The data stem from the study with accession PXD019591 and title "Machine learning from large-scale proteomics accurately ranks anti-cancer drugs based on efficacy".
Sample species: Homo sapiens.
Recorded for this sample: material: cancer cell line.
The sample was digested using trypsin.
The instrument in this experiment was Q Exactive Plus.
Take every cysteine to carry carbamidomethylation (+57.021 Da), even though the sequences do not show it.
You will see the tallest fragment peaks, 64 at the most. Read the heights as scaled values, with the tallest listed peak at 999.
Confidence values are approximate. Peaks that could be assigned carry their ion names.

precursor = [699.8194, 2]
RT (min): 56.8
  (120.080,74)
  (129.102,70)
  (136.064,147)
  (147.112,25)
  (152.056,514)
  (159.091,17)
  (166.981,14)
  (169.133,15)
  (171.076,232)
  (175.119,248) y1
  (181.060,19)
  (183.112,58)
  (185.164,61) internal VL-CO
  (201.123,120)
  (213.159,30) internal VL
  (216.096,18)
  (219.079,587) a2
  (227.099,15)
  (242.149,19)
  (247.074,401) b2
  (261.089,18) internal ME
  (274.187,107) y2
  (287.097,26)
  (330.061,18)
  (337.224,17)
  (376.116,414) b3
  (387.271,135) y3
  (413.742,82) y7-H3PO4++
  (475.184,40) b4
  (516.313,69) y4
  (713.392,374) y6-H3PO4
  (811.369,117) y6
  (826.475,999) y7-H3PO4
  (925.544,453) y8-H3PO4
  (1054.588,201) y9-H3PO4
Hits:
- DMEVLS[+79.9663]QEIVR, probability 0.99
Modified residues: phosphorylation on S6
Elemental formula: C55H96N15O23PS
Calculated mass: 1397.6262 Da
Error: -1.4 ppm